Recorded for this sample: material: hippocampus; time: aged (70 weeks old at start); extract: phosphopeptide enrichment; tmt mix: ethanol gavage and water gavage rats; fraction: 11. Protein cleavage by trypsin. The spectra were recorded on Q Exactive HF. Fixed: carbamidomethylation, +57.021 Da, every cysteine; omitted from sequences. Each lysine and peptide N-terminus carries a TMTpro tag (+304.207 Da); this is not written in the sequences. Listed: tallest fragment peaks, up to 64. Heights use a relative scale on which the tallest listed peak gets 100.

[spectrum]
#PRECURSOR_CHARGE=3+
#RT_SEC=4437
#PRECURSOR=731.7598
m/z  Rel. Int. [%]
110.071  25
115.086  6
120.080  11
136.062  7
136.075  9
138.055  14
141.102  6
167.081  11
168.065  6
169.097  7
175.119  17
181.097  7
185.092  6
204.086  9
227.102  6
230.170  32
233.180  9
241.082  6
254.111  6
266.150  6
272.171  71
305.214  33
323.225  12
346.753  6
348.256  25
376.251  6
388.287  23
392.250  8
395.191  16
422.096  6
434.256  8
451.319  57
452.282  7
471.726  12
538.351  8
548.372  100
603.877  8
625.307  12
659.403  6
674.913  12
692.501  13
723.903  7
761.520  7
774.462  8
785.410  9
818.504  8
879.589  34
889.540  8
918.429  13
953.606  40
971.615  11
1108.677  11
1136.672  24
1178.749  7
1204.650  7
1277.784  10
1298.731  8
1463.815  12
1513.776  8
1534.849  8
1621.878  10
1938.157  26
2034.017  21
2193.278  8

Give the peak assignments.
120.080,imm. F
305.214,whole tag
451.319,y(1)+
452.282,b(1)+
548.372,y(2)+
603.877,b(6)-H3PO4++
659.403,y(3)-NH3+
674.913,b(8)-H3PO4++
723.903,b(8)++
774.462,b(10)-H3PO4++
818.504,y(5)+
889.540,y(6)+
953.606,b(3)-H3PO4+
1277.784,b(7)-H3PO4+

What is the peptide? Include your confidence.
FKS[+79.9663]PGVAAAQPK (prob. 0.99)

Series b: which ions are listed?
b1 and b8.

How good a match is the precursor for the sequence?
Against the calculated m/z of 731.7586, the error is +1.6 ppm.